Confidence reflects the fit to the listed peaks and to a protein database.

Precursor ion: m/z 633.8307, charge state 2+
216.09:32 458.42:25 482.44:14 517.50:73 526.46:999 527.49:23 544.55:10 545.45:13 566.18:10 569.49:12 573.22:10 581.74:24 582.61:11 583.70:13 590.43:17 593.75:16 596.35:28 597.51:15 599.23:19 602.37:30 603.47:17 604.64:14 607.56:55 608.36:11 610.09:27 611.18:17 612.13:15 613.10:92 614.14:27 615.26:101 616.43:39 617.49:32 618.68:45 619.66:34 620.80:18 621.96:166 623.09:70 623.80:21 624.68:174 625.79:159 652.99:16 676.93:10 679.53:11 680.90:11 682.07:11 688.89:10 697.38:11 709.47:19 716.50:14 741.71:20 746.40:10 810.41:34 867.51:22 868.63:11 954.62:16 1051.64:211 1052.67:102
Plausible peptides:
* SQPSGTINGHLR	0.99
Modifications: none
Molecular formula: C52H87N19O18
Error: -0.6 ppm
Share of listed intensity explained: 55%
Backbone bonds with an ion: 4 of 11
Measured neutral mass: 1265.647 Da
Order taken from the database: S1-Q2, P3-S4, T6-I7, N8-R12
Annotation: b2+ = 216.09 | y10-H2O++ = 517.50 | y10++ = 526.46 | y5+ = 596.35 | precursor-H2O++ = 624.68 | y7+ = 810.41 | y8+ = 867.51 | y8+ 13C = 868.63 | y10+ = 1051.64 | y10+ 13C = 1052.67

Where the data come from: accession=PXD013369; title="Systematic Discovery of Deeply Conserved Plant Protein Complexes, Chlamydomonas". The analysed material came from Chlamydomonas reinhardtii. Experimental condition: run type: fraction series; strain: UTEX 2337 (cell wall-less); material: whole cells; extract: nuclear extract (CelLytic PN kit); method: size exclusion fractionation (BioSep-SEC-s4000), Orbitrap Fusion; fraction: 27. Proteins were proteolysed with trypsin. MS2 resolution: low (0.5 m/z tolerance).